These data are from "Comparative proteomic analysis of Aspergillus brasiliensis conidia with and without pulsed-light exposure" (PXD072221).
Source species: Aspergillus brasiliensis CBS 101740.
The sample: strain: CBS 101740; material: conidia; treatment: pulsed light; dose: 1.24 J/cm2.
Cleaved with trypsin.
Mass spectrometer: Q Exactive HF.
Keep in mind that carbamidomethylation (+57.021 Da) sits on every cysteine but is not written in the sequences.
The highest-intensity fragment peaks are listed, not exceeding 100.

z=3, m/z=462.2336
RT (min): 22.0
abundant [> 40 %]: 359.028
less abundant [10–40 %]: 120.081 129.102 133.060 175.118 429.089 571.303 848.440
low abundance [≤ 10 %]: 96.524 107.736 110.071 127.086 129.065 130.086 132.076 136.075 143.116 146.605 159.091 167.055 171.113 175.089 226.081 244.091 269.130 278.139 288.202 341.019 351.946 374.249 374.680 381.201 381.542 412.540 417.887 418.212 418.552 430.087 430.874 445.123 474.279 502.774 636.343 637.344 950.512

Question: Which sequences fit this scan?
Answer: DQHRPNYWIR - 0.99

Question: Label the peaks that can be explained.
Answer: 110.071 = immonium H, 136.075 = immonium Y, 159.091 = immonium W, 175.118 = y1, 226.081 = b2-H2O, 244.091 = b2, 269.130 = b4(2+), 288.202 = y2, 374.680 = b6(2+), 474.279 = y3, 502.774 = y7(2+), 571.303 = y8(2+), 637.344 = y4, 848.440 = y6

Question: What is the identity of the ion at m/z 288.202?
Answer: The ion at m/z 288.202 is y2, corresponding to the last 2 residues (IR), charge 1+.

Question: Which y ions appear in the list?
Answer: y1, y2, y3, y4, y6, y7 and y8.

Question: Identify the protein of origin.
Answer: Multicopper oxidase (ASPBRDRAFT_197903, A0A1L9UEW8), residues 399 to 408.

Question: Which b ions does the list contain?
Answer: b2, b4 and b6.